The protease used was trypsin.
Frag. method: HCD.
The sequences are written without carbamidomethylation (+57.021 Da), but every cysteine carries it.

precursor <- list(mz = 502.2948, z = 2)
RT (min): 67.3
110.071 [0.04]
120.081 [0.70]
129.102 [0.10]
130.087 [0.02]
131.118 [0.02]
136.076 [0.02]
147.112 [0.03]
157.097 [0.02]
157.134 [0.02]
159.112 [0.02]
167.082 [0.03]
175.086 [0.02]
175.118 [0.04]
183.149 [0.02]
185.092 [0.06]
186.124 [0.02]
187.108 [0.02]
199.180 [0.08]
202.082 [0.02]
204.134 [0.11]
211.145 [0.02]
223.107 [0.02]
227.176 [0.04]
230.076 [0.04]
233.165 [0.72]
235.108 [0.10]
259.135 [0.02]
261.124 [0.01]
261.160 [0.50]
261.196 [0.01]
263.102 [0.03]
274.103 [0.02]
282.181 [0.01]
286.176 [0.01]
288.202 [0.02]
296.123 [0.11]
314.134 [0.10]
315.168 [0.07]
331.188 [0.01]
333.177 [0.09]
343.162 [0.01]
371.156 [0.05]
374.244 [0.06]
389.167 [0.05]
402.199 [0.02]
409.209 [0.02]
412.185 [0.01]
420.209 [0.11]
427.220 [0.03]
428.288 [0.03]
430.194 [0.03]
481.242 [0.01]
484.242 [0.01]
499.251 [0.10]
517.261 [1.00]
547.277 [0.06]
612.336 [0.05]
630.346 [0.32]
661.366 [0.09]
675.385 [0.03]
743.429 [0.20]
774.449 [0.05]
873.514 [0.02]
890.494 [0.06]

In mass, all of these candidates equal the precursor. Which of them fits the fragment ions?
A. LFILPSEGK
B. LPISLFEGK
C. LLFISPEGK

A

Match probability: 99%
Ion assignments: 120.081 -> F immonium, 129.102 -> y1-18, 130.087 -> y1-17, 147.112 -> y1, 157.097 -> PS-28 internal, 167.082 -> PS-18 internal, 183.149 -> LP-28 internal, 185.092 -> PS internal, 186.124 -> y2-18, 187.108 -> y2-17, 199.180 -> IL-28 internal, 204.134 -> y2, 211.145 -> LP internal, 227.176 -> IL internal, 233.165 -> a2, 259.135 -> y5^2, 261.160 -> b2, 274.103 -> SEG internal, 296.123 -> PSE-18 internal, 314.134 -> PSE internal, 315.168 -> y3-18, 333.177 -> y3, 371.156 -> PSEG internal, 374.244 -> b3, 402.199 -> y4-18, 420.209 -> y4, 427.220 -> LPSE internal, 499.251 -> y5-18, 517.261 -> y5, 612.336 -> y6-18, 630.346 -> y6, 743.429 -> y7, 890.494 -> y8